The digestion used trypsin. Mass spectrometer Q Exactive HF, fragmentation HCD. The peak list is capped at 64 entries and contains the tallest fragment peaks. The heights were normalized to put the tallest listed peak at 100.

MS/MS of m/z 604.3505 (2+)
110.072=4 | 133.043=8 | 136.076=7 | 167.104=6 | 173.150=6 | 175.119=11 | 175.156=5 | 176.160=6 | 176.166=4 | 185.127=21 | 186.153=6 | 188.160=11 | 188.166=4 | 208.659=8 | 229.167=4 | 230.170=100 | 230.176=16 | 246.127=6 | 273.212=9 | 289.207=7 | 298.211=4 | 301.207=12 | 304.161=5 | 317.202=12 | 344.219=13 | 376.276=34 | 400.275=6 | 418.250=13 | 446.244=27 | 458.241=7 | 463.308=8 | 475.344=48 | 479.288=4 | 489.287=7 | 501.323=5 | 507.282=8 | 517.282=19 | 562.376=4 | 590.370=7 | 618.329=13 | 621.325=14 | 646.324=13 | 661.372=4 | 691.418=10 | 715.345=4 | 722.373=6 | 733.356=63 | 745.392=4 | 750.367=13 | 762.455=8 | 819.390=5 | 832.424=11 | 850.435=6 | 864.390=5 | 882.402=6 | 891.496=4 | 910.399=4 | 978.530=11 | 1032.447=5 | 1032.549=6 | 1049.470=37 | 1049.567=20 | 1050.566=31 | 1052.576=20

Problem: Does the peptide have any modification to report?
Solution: Yes. To be listed: a TMT 6/10/11-plex tag on the N-terminus and a TMT 6/10/11-plex tag on K7.

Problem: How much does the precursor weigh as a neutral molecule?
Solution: 1206.686 Da = 2 × (m/z − 1.00728).

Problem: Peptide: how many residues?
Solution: Peptide length = 7 residues.

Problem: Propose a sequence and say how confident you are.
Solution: [+229.1629]-SEATDVK[+229.1629] - near certain, 99%

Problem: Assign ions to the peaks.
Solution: 230.17 is whole tag, 289.21 is a_1, 317.20 is b_1, 376.28 is y_1, 418.25 is a_2, 446.24 is b_2, 475.34 is y_2, 489.29 is a_3, 517.28 is b_3, 590.37 is y_3, 618.33 is b_4, 691.42 is y_4, 715.35 is b_5-H2O, 733.36 is b_5, 762.46 is y_5, 832.42 is b_6, 891.50 is y_6

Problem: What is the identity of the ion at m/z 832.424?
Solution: Ion: b_6. m/z: 832.424. Corresponds to the first 6 residues (SEATDV), charge 1+.